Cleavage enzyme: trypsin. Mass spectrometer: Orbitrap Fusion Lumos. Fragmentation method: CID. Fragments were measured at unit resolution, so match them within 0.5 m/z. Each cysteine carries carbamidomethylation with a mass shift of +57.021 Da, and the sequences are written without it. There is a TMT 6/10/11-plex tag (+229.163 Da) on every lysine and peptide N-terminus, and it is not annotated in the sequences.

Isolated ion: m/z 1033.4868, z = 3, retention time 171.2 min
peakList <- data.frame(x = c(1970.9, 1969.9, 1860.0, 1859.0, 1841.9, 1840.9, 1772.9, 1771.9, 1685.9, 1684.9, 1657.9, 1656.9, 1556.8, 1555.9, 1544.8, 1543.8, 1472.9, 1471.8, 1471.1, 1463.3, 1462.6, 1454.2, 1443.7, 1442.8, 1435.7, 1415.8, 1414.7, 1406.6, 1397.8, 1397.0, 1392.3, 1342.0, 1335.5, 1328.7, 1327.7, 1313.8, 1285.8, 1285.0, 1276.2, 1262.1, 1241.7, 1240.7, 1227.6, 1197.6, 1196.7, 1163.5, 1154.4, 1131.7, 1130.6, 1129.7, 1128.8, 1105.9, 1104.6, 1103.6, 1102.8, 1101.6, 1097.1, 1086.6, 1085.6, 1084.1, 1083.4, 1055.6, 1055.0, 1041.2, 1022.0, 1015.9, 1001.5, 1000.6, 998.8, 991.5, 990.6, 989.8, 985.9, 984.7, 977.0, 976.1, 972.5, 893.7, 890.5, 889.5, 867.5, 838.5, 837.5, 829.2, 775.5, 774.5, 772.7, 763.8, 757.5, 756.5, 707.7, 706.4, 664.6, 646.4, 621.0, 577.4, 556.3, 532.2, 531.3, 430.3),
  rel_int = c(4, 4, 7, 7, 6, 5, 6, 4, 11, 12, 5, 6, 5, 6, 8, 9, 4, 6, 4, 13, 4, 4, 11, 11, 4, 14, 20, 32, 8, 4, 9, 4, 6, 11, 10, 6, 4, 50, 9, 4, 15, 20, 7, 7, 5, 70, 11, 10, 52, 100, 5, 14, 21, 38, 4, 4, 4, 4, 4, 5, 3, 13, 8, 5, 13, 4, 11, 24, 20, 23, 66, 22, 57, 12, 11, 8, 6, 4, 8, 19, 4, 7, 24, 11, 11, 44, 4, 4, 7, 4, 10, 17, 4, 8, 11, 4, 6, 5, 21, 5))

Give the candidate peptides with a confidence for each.
SIFEMYEPSELESSHLTDQDNEIR
Chance of being right: 0.99

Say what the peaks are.
b7	1129.7
b18^2	1163.5
y8	990.6
y17^2	985.9
b7 13C	1130.6
b20^2	1285.0
y6	774.5
y9	1103.6
b22^2	1406.6
b6	1000.6
b5	837.5
y8 13C	991.5
b15-H2O^2	989.8
y9 13C	1104.6
y4	531.3
b15^2	998.8
y12	1414.7
y10	1240.7
y7	889.5
b4	706.4
y10 13C	1241.7
b17^2	1105.9
y12 13C	1415.8
b12	1684.9
y6 13C	775.5
b10	1442.8
b10 13C	1443.7
b6 13C	1001.5
b12 13C	1685.9
y10^2	621.0
y14^2	829.2
y11	1327.7
y13	1543.8
y13 13C	1544.8
y7 13C	890.5
b16^2	1055.0
y5	646.4
y6-NH3	757.5
b5 13C	838.5
b14 13C	1860.0
b14	1859.0
b9	1313.8
b11	1555.9
y14	1656.9
b11 13C	1556.8
y14 13C	1657.9
b2	430.3
y4 13C	532.2
b3	577.4
y6-H2O	756.5
y15^2	893.7
y17	1969.9
y17 13C	1970.9
a7	1101.6
y9-NH3	1086.6
y9-H2O	1085.6
b13	1771.9

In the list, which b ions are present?
b2, b3, b4, b5, b6, b7, b9, b10, b11, b12, b13, b14, b15, b16, b17, b18, b20 and b22.

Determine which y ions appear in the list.
y4, y5, y6, y7, y8, y9, y10, y11, y12, y13, y14, y15 and y17.

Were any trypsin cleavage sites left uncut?
Count: 0.